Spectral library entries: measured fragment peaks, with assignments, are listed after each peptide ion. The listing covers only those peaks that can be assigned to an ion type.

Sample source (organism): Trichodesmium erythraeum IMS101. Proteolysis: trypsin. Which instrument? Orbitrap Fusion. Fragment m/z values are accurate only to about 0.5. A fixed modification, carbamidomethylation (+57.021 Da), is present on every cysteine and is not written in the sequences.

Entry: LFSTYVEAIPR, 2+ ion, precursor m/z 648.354
136.1 33 Imm-Y
157.0 21 y1-H2O
175.1 51 y1
233.1 74 a2
255.1 23 y2-NH3
261.1 27 b2
272.2 50 y2
456.2 67 y4
585.2 79 y5
684.4 78 y6
847.4 55 y7
948.4 32 y8
1035.4 100 y9
1036.4 44 y9 13C
P(correct): 0.99

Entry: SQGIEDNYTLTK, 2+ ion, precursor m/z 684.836
136.1 60 Imm-Y
216.1 48 b2
273.1 100 b3
361.2 62 y3
462.2 70 y4
739.3 63 y6
740.2 35 y6 13C
983.3 54 y8
1153.4 73 y10
1154.5 41 y10 13C
P(correct): 0.99

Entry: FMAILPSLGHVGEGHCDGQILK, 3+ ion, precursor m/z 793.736
251.1 50 a2
279.1 83 b2
350.1 100 b3
463.1 24 b4
558.2 30 y5
626.9 20 b18³⁺
716.2 42 y13-H2O²⁺
754.3 26 y14²⁺
902.8 91 y17²⁺
1027.4 17 y9
1213.4 41 y11
1214.4 25 y11 13C
1312.5 19 y12
1313.5 17 y12 13C
P(correct): 0.99

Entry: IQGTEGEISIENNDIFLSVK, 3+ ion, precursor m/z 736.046
147.0 35 y1
225.1 33 b2-NH3
242.1 57 b2
333.1 80 y3
446.2 83 y4
593.3 79 y5
697.2 41 b7-H2O
706.3 48 y6
715.2 100 b7
935.4 35 y8
1049.5 44 y9
1178.5 47 y10
1179.5 37 y10 13C
P(correct): 0.99